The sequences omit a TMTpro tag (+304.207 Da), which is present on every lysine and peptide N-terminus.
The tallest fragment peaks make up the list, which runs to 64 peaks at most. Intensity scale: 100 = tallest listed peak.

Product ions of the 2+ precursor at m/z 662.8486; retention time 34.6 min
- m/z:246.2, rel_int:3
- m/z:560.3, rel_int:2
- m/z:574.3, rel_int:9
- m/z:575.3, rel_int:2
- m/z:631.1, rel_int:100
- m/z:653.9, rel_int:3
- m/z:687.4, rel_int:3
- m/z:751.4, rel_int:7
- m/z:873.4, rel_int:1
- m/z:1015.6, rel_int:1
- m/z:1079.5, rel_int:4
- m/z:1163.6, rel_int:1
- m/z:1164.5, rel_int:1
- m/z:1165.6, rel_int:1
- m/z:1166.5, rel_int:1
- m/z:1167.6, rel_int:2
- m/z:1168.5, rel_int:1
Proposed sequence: M(ox)LADQAEAR
Estimated confidence: probable
Close rivals: none in contention
Bond coverage: 2 of 8
Taxon: Drosophila melanogaster
Neutral mass: 1323.683 Da
Order not fixed by the main ion series: M1-D4, Q5-E7, A8-R9
Matched peaks: 574.3 (y5); 751.4 (b4); 1079.5 (b7); 246.2 (y2); 653.9 (parent-H2O(2+)); 575.3 (y5 13C)

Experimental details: Sampled organism(s): Drosophila melanogaster. Experimental condition: material: larval brain; extract: streptavidin pull-down of biotinylated proteins. The digestion used trypsin. Recorded with CID fragmentation (instrument: Orbitrap Fusion Lumos). Expect fragment mass errors of up to 0.5 m/z.